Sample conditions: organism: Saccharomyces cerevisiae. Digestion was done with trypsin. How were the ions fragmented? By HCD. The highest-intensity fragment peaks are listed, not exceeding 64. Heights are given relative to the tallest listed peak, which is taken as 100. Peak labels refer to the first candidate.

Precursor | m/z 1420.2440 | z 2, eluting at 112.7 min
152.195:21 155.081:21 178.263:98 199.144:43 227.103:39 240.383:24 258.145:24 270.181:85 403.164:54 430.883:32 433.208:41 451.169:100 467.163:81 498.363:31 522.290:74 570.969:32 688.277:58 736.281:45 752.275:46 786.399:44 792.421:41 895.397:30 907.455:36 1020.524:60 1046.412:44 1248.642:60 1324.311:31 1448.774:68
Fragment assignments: y4 522.290, y7 +NGV 792.421, y8 +D 907.455, y9 +I 1020.524, y11 +LD 1248.642, y13 +SI 1448.774, b2 +VV 199.144, b3 +A 270.181, internal AVFD 433.208
Ranking:
1. VVAVFDLGGGTFDISILDIDNGVFEVK (90%)
Modifications: none; Chemical formula: C131H203N29O41; Calculated monoisotopic mass: 2838.4691 Da; Mass error: +1.5 ppm; Backbone bonds with an ion: 8 of 26; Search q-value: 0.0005; Order not shown by the fragments: V4-I14, S15-I16, L17-D18, N21-V23, F24-K27